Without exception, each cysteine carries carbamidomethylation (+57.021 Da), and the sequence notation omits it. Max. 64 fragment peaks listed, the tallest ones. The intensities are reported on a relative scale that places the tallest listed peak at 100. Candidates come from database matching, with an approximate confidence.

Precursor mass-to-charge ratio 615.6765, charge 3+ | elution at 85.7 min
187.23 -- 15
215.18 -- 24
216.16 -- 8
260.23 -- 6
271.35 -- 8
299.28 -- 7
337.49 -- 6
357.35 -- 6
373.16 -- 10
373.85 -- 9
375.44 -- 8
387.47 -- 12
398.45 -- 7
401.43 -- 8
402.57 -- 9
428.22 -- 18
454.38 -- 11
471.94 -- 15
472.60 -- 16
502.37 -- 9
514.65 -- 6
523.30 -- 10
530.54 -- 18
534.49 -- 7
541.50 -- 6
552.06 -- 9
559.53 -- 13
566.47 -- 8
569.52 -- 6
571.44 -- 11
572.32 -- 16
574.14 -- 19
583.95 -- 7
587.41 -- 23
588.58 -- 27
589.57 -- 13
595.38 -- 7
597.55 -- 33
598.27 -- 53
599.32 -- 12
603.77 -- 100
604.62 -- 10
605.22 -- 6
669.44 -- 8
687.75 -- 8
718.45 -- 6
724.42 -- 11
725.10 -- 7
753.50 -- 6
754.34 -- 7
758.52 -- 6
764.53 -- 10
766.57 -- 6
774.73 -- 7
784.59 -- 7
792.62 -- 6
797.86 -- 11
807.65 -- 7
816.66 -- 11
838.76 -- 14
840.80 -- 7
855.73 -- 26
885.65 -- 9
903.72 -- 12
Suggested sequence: LTGSLSGWTSPK(carb)DVILK
Reliability: fairly confident, 90%
Next best: n/a
Modifications: carbamylation on K12; Bond coverage: 7 of 16; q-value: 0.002; Species: Mus musculus; Precursor neutral mass: 1844.008 Da; Order not shown by the fragments: L1-T2, G3-S6, G7-T9, D13-I15, L16-K17
Matched peaks:
m/z 187.23: a2 or y3(2+)
m/z 215.18: b2
m/z 260.23: y2
m/z 454.38: b5-H2O or y4-H2O
m/z 471.94: y8(2+)
m/z 472.60: y4 or b5
m/z 541.50: b6-H2O
m/z 559.53: b6
m/z 569.52: y5-H2O
m/z 587.41: y5
m/z 687.75: y12(2+) or b13(2+)
m/z 758.52: y6
m/z 838.76: y7-NH3
m/z 855.73: y7
m/z 885.65: b9-H2O
m/z 903.72: b9

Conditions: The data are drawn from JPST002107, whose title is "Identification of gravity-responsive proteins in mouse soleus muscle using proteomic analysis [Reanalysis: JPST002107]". The sample was prepared from Mus musculus. Proteomic study of mouse soleus muscle under altered gravity (spaceflight, hypergravity and hindlimb unloading) to find gravity-responsive proteins linked to muscle and bone loss. Muscles from male C57BL/6J mice were analysed against matched controls, and soluble and insoluble protein fractions appear to have been measured separately. Soleus muscle proteins, apparently split into soluble and insoluble fractions, tryptic digestion, LC-MS/MS data-dependent acquisition on LTQ Orbitrap Elite; Mascot search against UniProt, 1% FDR; label-free quantification in Progenesis. Conditions of this sample: strain: C57BL/6J; material: soleus muscle; treatment: spaceflight. The protease used was trypsin. Instrument | LTQ Orbitrap Elite. Expect fragment mass errors of up to 0.5 m/z.